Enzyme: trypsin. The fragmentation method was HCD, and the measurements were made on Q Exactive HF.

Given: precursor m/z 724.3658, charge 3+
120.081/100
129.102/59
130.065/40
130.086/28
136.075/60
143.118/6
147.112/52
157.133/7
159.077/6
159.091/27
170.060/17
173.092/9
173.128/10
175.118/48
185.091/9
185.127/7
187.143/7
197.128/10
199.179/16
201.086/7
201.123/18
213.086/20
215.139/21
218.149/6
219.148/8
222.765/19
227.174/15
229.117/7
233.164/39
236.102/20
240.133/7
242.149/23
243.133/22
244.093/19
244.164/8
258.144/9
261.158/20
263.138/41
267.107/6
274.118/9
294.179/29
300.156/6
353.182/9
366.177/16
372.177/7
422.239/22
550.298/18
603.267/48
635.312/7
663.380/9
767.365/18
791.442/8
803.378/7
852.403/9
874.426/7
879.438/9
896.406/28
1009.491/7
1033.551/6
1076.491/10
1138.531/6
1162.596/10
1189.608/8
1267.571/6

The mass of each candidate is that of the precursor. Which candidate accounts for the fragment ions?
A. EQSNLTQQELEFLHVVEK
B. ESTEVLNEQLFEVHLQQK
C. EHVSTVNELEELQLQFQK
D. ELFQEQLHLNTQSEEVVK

Final answer: C, EHVSTVNELEELQLQFQK. b and y ions with a match: 1 for A, 1 for B, 14 for C and 3 for D.

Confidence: 99%
Fragment matches: 120.081 imm F | 129.102 y1-H2O | 130.086 y1-NH3 | 147.112 y1 | 258.144 y2-NH3 | 267.107 b2 | 366.177 b3 | 372.177 ELE internal | 422.239 y3 | 550.298 y4 | 635.312 b6-H2O | 663.380 y5 | 767.365 b7 | 791.442 y6 | 896.406 b8 | 1009.491 b9 | 1033.551 y8 | 1138.531 b10 | 1162.596 y9 | 1267.571 b11